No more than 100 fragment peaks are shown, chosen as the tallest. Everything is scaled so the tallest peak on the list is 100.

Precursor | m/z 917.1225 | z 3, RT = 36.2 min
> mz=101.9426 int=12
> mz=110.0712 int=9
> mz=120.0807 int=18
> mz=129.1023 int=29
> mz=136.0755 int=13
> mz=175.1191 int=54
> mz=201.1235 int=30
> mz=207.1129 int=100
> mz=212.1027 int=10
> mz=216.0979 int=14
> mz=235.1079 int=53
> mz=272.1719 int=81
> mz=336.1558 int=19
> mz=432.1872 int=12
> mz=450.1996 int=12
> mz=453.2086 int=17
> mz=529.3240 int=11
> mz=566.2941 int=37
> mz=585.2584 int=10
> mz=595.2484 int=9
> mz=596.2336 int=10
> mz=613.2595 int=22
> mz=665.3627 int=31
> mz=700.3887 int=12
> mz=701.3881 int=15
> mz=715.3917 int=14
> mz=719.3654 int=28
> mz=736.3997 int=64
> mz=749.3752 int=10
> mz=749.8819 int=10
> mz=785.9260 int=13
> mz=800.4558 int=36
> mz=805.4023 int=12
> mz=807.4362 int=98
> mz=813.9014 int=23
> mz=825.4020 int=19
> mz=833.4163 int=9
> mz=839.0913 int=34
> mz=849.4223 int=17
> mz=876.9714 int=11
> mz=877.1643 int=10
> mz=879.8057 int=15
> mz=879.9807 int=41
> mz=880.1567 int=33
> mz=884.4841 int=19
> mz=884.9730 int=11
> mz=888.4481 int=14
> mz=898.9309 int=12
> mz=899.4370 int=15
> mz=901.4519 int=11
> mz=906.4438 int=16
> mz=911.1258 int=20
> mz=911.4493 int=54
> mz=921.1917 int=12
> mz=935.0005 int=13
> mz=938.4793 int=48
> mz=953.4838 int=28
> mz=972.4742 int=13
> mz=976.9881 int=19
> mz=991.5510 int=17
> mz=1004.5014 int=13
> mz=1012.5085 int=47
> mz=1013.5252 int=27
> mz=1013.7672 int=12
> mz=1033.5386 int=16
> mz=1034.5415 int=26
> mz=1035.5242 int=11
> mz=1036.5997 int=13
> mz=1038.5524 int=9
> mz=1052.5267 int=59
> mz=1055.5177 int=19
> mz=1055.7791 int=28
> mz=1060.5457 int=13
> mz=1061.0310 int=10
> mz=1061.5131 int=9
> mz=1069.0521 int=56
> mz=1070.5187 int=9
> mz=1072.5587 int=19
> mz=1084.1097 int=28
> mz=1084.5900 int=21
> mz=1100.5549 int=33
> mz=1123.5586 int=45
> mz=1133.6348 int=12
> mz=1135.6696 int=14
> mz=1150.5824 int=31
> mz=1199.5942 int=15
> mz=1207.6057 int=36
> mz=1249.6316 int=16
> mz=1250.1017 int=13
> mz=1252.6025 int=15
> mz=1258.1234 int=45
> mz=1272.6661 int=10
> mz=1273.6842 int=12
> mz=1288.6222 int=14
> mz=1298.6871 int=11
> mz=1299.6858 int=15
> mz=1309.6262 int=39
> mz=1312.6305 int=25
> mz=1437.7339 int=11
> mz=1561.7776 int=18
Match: SFTNYIARFPDKGEANMAAVLYDR (high)
Theoretical neutral mass: 2748.3330 Da; Matched intensity: 61%; Source protein: Tetratricopeptide TPR_2 repeat protein (Amuc_0544, B2UP12); Residues: 518-541; Species: Akkermansia muciniphila; Order not shown by the fragments: S1-F2, P10-D11, Y22-D23
Marked peaks: 120.0807: imm(F), 136.0755: imm(Y), 175.1191: y1, 207.1129: a2, 216.0979: internal-TN, 235.1079: b2, 336.1558: b3, 432.1872: b4-H2O, 450.1996: b4, 453.2086: y3, 566.2941: y4, 595.2484: b5-H2O, 596.2336: b5-NH3, 613.2595: b5, 665.3627: y5, 719.3654: y13^2+, 736.3997: y6, 749.3752: b13^2+, 749.8819: b13^2+ iso1, 805.4023: y21^3+, 807.4362: y7, 813.9014: b14^2+, 825.4020: y15^2+, 839.0913: y22^3+, 849.4223: b15^2+, 898.9309: y16^2+, 899.4370: y16^2+ iso1, 906.4438: b16^2+, 911.1258: precursor-H2O^3+, 911.4493: precursor-NH3^3+, 938.4793: y8, 953.4838: b8, 976.9881: y17^2+, 1012.5085: y18^2+, 1052.5267: y9, 1060.5457: y19-NH3^2+, 1069.0521: y19^2+, 1072.5587: a9, 1100.5549: b9, 1123.5586: y10, 1150.5824: y20^2+, 1207.6057: y21^2+, 1252.6025: y11, 1258.1234: y22^2+, 1309.6262: y12, 1312.6305: b11, 1437.7339: y13

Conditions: The sample material stems from Akkermansia muciniphila ATCC BAA-835. The sample: strain: MucT (ATCC BAA-835); material: cells; medium: basal medium; treatment: vehicle control; time: 12 h. Digestion was done with trypsin. Acquisition details: instrument Orbitrap Exploris 480, fragmentation HCD.